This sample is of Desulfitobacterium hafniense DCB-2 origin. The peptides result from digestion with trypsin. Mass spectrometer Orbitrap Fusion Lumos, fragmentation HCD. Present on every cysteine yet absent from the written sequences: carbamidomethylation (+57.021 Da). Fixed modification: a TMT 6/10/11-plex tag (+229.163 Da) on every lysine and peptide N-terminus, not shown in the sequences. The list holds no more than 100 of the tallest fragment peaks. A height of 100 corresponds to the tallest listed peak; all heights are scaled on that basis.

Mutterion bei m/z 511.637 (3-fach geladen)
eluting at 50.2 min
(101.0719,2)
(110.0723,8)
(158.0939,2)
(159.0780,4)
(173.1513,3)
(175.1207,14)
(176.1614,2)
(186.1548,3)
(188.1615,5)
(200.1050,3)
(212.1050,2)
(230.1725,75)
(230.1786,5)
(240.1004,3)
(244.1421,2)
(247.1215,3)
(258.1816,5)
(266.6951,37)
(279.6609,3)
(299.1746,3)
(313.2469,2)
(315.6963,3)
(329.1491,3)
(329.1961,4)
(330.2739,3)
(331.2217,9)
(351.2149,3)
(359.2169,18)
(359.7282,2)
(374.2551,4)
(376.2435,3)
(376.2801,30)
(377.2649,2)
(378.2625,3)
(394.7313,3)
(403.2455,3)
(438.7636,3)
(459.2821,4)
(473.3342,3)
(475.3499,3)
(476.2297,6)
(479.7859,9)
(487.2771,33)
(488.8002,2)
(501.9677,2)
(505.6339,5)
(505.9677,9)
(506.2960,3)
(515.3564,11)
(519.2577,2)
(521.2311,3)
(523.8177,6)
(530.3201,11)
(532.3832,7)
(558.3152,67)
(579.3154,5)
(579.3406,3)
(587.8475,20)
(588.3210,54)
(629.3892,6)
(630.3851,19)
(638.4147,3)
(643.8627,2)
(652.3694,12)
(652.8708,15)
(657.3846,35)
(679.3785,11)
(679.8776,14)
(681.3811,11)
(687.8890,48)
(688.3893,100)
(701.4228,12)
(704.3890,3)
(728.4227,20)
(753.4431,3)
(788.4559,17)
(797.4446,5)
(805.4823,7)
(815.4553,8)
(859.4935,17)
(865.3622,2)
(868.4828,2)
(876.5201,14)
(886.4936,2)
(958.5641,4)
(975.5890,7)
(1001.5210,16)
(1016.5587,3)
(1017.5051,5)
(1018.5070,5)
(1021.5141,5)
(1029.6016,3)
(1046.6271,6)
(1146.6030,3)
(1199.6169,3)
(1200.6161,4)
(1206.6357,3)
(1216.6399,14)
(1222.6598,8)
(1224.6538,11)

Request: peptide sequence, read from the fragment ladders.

Precursor record: m/z 511.637 | charge 3+ | neutral mass 1531.889 Da.

y series | from C-terminus | start H2O + H+ (19.018):
y1 376.2801: +357.2623 = K(+229.16)
y2 532.3832: +156.1031 = R
y ion 805.4823: +273.0991 = possibly C(+57.02) + L/I, or S + W (order not shown)
y ion 876.5201: +71.0378 = A
y ion 975.5890: +99.0689 = V
y ion 1046.6271: +71.0381 = A
From the final y ion to the full peptide (MH+): 486.27 = possibly A + W, or E + Q, after taking off the terminal +229.16 (order not shown)

b ions in order from the N-terminus, measured from a proton (1.007):
b1 359.2169: +358.2096 = E with the terminal +229.16
b2 487.2771: +128.0602 = Q
b3 558.3152: +71.0381 = A
b4 657.3846: +99.0694 = V
b5 728.4227: +71.0381 = A
b6 815.4553: +87.0326 = S
b7 886.4936: +71.0383 = A
b8 1001.5210: +115.0274 = D
(MH+ - H2O) less the final b ion: 513.36 = possibly K(+229.16) + R (order not shown)

The matched peptide reads EQAVASADRK and has a calculated mass of 1531.872 Da.

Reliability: firm, 99%
Annotation: imm Q = 101.0719 | internal AS = 159.0780 | internal QA = 200.1050 | cleaved tag = 230.1725 | y2-NH3^2+ = 258.1816 | y2^2+ = 266.6951 | internal QAV = 299.1746 | y3-NH3^2+ = 315.6963 | a1 = 331.2217 | y4-NH3^2+ = 351.2149 | b1 = 359.2169 | y4^2+ = 359.7282 | y1 = 376.2801 | y5-NH3^2+ = 394.7313 | y5^2+ = 403.2455 | y6^2+ = 438.7636 | a2 = 459.2821 | y7-NH3^2+ = 479.7859 | b2 = 487.2771 | p-H2O^3+ = 505.6339 | p-H2O^3+ iso1 = 505.9677 | y2-NH3 = 515.3564 | y8^2+ = 523.8177 | a3 = 530.3201 | y2 = 532.3832 | b3 = 558.3152 | b9^2+ = 579.3154 | y9^2+ = 587.8475 | a4 = 629.3892 | y3-NH3 = 630.3851 | b4 = 657.3846 | y4-NH3 = 701.4228 | b5 = 728.4227 | y5-NH3 = 788.4559 | b6-H2O = 797.4446 | y5 = 805.4823 | b6 = 815.4553 | y6-NH3 = 859.4935 | b7-H2O = 868.4828 | y6 = 876.5201 | b7 = 886.4936 | y7-NH3 = 958.5641 | y7 = 975.5890 | b8 = 1001.5210 | y8-NH3 = 1029.6016 | y8 = 1046.6271